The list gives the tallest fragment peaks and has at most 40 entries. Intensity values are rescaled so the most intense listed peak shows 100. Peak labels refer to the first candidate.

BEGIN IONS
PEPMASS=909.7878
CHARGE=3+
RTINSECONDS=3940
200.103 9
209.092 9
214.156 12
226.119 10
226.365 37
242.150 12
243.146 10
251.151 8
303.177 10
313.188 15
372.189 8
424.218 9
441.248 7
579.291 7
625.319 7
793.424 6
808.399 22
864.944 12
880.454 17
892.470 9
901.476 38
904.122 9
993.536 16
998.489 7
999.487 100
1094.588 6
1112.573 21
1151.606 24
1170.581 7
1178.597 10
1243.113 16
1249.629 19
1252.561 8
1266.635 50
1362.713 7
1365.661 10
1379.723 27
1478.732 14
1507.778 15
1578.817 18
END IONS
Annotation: y8 (999.49), b13^2 (808.40), y9 (1112.57), y10 (1249.63), y20^2 (1243.11), b12 (1478.73), b14^2 (864.94), b2 (243.15), y19^2 (1178.60), y2 (303.18), b2-NH3 (226.12), parent-NH3^3 (904.12), LH internal (251.15), b10 (1252.56), b3 (372.19), y10^2 (625.32), y11 (1362.71)
Proposed peptide: NKEQQNAFYEILHLPNLNEEQR
Certainty: 90%
PTMs: none
Formula: C119H183N35O39
Theoretical neutral mass: 2726.3412 Da
Error: +0.1 ppm
Bonds covered: 8 of 21
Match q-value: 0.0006
Protein: Immunoglobulin G-binding protein A (spa, P38507)
Residues: 217-238
Order not fixed by the main ion series: N1-K2, Q4-E10, P15-E20, Q21-R22

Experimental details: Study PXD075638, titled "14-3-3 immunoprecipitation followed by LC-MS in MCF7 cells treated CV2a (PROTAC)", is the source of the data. Taxonomy: Homo sapiens. Sample details: strain: MCF7; material: cells; extract: pan-14-3-3 immunoprecipitation. Proteins were subjected to digestion with trypsin. Note that the data were acquired on Orbitrap Exploris 480 with HCD fragmentation.